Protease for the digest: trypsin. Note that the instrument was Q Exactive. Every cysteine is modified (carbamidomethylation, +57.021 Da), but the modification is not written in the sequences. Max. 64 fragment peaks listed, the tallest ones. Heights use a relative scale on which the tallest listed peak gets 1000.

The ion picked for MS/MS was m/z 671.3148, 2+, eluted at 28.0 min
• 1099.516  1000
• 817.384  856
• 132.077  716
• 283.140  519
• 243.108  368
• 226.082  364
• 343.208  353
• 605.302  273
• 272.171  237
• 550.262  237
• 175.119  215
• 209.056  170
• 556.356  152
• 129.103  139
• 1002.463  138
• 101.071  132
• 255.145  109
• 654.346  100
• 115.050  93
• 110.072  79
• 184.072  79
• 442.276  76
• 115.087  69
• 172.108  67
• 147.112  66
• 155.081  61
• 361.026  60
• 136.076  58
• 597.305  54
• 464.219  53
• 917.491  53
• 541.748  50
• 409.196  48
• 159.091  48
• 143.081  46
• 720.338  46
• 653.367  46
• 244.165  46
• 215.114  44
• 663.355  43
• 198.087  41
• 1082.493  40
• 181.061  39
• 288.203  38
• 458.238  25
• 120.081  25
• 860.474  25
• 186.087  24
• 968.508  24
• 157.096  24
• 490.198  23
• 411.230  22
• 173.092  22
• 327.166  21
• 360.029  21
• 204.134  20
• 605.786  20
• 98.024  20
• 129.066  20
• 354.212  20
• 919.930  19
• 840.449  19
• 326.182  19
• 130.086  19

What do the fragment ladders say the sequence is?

The neutral mass of the precursor (m/z 671.3148, 2+) is 1340.615 Da.

y series, read from the C-terminus, starting from water plus a proton (19.018):
y1 175.119: +156.101 = R
y2 272.171: +97.052 = P
y3 343.208: +71.037 = A
y4 458.238: +115.030 = D
y5 605.302: +147.064 = F
y6 720.338: +115.036 = D
y7 817.384: +97.046 = P
y9 1002.463: +185.079 = tentatively A + N, or G + Q, order unknown
y10 1099.516: +97.053 = P
From the final y ion to the whole peptide (MH+): 242.11 = tentatively N + Q, order unknown

That gives {242.11}P{185.079}PDFDAPR; these steps do not settle the rest.

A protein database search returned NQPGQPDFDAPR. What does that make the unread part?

242.11 Da is NQ, whose residues add up to 242.102.
185.079 Da is GQ, whose residues add up to 185.080.
Whole peptide: calculated 1340.611 Da, measured 1340.615.

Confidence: high
Peaks accounted for:
101.071 imm(Q)
120.081 imm(F)
155.081 internal PG
175.119 y1
186.087 internal GQ
215.114 a2
226.082 b2-NH3
243.108 b2
255.145 y2-NH3
272.171 y2
283.140 internal QPG
326.182 y3-NH3
343.208 y3
409.196 y7 2+
458.238 y4
464.219 y8-H2O 2+
541.748 y10-NH3 2+
550.262 y10 2+
605.302 y5
720.338 y6
817.384 y7
1002.463 y9
1082.493 y10-NH3
1099.516 y10